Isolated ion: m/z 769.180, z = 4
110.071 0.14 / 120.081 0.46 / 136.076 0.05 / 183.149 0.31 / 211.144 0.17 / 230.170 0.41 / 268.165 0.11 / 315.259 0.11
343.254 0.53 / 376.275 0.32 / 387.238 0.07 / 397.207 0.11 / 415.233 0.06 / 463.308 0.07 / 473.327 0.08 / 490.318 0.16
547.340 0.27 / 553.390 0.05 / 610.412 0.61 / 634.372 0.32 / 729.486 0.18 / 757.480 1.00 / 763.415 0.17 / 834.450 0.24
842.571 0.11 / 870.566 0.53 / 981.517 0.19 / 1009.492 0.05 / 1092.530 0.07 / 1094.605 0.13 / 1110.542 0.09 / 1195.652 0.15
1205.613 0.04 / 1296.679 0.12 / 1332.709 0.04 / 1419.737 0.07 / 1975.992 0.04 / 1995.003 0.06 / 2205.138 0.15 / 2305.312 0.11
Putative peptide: (tmt)-IPIGFIPLGETSSLSHTLFAESGNK(tmt), probability 99%
Matched intensity: 88%; Cleavages seen: 16 of 24; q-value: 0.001; Order taken from the database: P2-I3, P7-L14
Fragment matches: imm H 110.071; imm F 120.081; internal PI-CO 183.149; internal PI 211.144; intact tag 230.170; internal PIG 268.165; a1 315.259; b1 343.254; y1 376.275; internal PLGE 397.207; internal PIGF 415.233; y2 490.318; y3 547.340; b3 553.390; b4 610.412; y4 634.372; a5 729.486; b5 757.480; y5 763.415; y6 834.450; a6 842.571; b6 870.566; y7 981.517; y8 1094.605; y9 1195.652; y10 1332.709; y11 1419.737; y17-H2O 1975.992

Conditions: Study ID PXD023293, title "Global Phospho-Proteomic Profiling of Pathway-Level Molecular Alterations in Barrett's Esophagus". Sample: Homo sapiens. Sample conditions: material: esophageal biopsy; multiplexed: Barrett's esophagus, paired adjacent normal and non-Barrett's control biopsies. The proteins were cleaved with trypsin. These spectra were measured on Q Exactive HF-X. Multiply charged fragments may be listed at their singly charged m/z, since the data were charge-deconvoluted.